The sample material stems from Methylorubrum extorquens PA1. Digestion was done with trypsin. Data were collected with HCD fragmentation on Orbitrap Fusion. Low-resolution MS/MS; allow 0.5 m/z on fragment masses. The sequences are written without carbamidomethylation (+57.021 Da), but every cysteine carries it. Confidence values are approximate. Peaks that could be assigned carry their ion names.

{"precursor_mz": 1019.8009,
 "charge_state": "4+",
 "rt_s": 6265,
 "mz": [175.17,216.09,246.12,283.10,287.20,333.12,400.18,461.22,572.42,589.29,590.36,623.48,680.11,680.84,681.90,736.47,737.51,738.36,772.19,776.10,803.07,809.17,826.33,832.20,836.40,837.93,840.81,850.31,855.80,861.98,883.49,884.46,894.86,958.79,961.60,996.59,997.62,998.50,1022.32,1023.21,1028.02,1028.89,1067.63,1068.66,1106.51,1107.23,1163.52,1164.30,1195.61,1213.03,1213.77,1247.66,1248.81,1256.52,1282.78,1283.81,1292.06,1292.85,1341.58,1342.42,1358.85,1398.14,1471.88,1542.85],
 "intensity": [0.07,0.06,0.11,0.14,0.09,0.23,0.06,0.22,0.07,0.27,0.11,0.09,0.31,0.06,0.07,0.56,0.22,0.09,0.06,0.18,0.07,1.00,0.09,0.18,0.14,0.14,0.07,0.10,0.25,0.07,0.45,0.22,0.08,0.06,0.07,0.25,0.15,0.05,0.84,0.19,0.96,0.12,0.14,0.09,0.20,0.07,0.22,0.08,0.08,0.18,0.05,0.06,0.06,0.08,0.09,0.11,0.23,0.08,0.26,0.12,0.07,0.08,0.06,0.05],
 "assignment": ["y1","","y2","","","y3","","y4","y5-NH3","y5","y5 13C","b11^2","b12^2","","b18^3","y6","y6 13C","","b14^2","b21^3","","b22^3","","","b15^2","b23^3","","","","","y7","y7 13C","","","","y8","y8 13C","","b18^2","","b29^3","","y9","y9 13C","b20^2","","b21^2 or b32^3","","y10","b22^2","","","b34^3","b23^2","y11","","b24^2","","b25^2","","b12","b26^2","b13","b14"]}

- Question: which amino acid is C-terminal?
  Arginine [R].

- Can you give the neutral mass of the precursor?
  4075.174 Da, obtained as 4 × (m/z − 1.00728).

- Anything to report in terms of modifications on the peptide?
  Modifications to report: none.

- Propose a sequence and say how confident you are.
  #1 FLTGERPEPAFLIAKPFQPANVSAVISQALFFQQSAR, 99%

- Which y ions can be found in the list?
  y1, y2, y3, y4, y5, y6, y7, y8, y9, y10 and y11.

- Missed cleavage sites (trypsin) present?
  The peptide contains none.

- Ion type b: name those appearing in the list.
  b11, b12, b13, b14, b15, b18, b20, b21, b22, b23, b24, b25, b26, b29 and b34.